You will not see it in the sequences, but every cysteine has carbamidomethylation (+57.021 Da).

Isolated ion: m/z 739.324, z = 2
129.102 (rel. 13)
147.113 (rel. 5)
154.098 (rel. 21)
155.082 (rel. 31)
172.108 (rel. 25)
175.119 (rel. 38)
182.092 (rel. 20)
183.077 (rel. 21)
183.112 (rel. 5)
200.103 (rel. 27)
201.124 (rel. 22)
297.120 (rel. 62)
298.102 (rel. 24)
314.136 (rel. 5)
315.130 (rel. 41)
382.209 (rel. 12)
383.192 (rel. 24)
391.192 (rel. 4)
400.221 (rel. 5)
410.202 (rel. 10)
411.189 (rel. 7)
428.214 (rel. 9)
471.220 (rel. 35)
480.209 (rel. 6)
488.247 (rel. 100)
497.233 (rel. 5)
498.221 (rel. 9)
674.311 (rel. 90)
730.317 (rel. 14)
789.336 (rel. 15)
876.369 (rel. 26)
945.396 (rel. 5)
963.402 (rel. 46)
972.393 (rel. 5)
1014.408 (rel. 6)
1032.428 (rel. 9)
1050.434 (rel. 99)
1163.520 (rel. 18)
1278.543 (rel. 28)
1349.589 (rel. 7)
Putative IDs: {"QADISSSDGEPSER": 0.99}
Mods: none
Formula: C57H92N18O28
Calculated monoisotopic mass: 1476.6328 Da
Backbone bonds with an ion: 11 of 13
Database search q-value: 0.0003
From protein: DUF4198 domain-containing protein (TDE_2061, Q73L05)
Position in protein: 285-298
Taxon: Treponema denticola
Precursor neutral mass: 1476.633 Da
Residues the ladder does not order: G9-E10, S12-E13
Identified fragments: y1 = 175.119 | y3 = 391.192 | y4 = 488.247 | y6 = 674.311 | y7 = 789.336 | y8 = 876.369 | y9 = 963.402 | y10 = 1050.434 | y11 = 1163.520 | y12 = 1278.543 | y13 = 1349.589 | b2 = 200.103 | b3 = 315.130 | b4 = 428.214 | y4-NH3 = 471.220 | y9-H2O = 945.396 | y10-H2O = 1032.428 | b2-H2O = 182.092 | b2-NH3 = 183.077 | b3-H2O = 297.120 | b3-NH3 = 298.102 | b4-H2O = 410.202 | b4-NH3 = 411.189 | b5-H2O = 497.233 | b5-NH3 = 498.221 | b10-H2O = 972.393 | a2 = 172.108 | a4 = 400.221 | prec-H2O²⁺ = 730.317 | int(IS-H2O) = 183.112 | int(IS) = 201.124 | int(EPS) = 314.136

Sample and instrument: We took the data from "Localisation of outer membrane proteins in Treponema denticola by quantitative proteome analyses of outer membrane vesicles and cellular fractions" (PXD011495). Sampled organism(s): Treponema denticola ATCC 35405. Conditions of this sample: strain: ATCC 35405. The enzyme used for digestion was trypsin. Measured on Q Exactive (HCD).